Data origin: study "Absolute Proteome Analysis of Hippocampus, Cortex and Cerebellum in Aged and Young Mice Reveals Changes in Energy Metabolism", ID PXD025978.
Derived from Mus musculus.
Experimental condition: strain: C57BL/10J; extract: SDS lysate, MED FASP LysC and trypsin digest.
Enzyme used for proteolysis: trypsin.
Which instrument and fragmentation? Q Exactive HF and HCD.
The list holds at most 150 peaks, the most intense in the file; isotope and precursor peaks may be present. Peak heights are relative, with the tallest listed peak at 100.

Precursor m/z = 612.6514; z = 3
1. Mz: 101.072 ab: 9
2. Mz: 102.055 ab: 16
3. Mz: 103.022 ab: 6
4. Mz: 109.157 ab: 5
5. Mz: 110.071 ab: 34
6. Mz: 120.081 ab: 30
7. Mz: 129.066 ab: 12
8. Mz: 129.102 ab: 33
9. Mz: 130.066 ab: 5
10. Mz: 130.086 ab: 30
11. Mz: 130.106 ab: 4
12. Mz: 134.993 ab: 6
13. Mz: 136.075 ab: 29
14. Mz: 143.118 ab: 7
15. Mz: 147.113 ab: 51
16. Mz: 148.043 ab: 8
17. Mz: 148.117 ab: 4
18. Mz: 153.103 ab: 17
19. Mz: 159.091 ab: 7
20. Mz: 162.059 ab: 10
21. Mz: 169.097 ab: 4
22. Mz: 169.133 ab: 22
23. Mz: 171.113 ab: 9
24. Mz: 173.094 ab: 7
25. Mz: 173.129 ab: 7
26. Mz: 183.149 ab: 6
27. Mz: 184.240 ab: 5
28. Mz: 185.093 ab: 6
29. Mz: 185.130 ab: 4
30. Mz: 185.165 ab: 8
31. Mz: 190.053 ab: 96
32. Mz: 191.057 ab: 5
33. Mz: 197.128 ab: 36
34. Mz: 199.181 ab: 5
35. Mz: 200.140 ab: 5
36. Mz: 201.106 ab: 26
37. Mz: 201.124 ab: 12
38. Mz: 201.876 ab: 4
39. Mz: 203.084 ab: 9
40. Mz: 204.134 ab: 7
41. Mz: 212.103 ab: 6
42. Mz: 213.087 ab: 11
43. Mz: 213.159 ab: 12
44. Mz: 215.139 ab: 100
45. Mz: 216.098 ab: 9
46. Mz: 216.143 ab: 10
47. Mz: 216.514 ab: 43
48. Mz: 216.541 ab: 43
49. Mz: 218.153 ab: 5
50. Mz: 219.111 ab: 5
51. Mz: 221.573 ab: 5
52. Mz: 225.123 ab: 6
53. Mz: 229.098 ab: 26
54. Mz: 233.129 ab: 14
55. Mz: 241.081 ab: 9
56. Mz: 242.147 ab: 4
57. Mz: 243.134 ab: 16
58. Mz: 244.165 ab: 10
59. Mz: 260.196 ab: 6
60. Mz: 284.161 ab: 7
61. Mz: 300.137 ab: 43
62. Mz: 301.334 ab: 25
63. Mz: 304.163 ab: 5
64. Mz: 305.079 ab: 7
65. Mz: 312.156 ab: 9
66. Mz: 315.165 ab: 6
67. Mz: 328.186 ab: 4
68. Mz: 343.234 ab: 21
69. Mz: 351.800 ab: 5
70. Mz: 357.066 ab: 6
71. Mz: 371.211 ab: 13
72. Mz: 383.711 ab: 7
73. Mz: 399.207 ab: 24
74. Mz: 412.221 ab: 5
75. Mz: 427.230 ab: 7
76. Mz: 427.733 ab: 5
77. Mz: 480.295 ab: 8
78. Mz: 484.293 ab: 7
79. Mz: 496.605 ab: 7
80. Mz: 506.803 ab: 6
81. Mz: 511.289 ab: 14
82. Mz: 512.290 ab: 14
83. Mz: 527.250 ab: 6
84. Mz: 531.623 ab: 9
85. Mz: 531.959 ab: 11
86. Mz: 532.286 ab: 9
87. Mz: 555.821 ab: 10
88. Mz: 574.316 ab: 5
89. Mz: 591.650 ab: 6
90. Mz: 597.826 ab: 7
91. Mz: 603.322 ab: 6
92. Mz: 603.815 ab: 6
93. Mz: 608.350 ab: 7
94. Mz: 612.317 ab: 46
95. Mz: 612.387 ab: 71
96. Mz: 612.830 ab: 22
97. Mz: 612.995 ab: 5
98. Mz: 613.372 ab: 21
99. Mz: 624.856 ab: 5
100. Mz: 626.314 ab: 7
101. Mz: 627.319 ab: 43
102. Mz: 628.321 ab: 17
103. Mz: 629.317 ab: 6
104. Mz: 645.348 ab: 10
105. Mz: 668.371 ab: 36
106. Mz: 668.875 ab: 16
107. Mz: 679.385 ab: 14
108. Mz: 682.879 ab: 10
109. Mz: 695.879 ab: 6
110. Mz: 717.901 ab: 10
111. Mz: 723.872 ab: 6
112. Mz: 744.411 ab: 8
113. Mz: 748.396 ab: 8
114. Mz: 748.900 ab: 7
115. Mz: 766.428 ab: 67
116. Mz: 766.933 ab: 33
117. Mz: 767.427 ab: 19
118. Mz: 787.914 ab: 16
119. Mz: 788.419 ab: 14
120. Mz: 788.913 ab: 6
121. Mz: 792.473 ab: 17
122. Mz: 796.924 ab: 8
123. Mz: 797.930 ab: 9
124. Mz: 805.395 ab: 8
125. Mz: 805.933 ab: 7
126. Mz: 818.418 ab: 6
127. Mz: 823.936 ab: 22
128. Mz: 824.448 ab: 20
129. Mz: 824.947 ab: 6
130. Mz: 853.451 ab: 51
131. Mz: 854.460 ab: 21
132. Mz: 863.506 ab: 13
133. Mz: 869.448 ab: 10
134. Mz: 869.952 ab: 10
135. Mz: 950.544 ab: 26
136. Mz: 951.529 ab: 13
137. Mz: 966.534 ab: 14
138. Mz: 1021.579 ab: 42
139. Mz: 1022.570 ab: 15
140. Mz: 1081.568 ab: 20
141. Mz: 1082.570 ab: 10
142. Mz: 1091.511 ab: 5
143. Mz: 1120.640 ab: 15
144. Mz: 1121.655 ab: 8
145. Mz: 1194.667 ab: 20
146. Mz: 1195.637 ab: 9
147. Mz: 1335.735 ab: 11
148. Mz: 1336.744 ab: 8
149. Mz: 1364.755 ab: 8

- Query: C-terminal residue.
  Lysine (K)

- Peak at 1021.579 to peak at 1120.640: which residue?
  They sit 99.061 apart, and that matches valine (V) (residue mass 99.068).

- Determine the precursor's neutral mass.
  Multiplying (m/z − 1.00728) by 3 gives a neutral mass of 1834.932 Da.

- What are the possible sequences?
  [Acetyl]-M[Oxidation]DPVSQVASAGTFRALK (confidence 99%)

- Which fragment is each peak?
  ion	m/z
immonium Q	101.072
immonium F	120.081
y1-H2O	129.102
y1-NH3	130.086
y1-H2O iso1	130.106
y1	147.113
y1 iso1	148.117
a1	162.059
b1	190.053
b1 iso1	191.057
int(SAG)	216.098
b2-CH4SO	241.081
y2	260.196
int(PVS)	284.161
b2	305.079
int(DPV)	312.156
int(VSQ)	315.165
int(PVSQ)	412.221
y10²⁺	511.289
y12²⁺	624.856
y13²⁺	668.371
y13²⁺ iso1	668.875
y14²⁺	717.901
y15²⁺	766.428
y15²⁺ iso1	766.933
y7	792.473
y16²⁺	823.936
y8	863.506
y9	950.544
y10	1021.579
y11	1120.640
y13	1335.735
y13 iso1	1336.744

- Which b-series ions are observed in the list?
  b1 and b2.

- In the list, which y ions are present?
  y1, y2, y7, y8, y9, y10, y11, y12, y13, y14, y15 and y16.

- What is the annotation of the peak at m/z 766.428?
  The peak at m/z 766.428 is y15²⁺: the last 15 residues (PVSQVASAGTFRALK), charge 2+.